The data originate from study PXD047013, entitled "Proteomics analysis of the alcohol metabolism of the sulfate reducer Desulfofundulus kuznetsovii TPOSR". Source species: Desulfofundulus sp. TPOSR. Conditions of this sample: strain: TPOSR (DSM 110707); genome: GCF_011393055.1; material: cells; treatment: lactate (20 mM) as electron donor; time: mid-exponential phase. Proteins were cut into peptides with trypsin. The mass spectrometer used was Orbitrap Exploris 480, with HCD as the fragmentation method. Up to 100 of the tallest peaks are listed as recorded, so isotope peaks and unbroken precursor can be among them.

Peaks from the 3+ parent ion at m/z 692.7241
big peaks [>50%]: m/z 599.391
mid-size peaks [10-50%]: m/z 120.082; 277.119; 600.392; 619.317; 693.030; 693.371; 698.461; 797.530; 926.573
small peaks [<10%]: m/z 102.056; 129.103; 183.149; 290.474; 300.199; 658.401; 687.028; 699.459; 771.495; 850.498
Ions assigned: y5 at 599.39, y5^2+ at 300.20, y6 +V at 698.46, y7 +V at 797.53, y8 +E at 926.57, b6 at 619.32, internal FE at 277.12, Imm-E at 102.06, Imm-F at 120.08, y5 13C at 600.39, y6 13C at 699.46
Interpretation: VADYGIVGDLFEVVPLLTR
Confidence: strong, 90%
Formula: C97H154N22O28 | Calculated monoisotopic mass: 2075.1303 Da | Precursor error: +9.7 ppm | Intensity explained: 73% | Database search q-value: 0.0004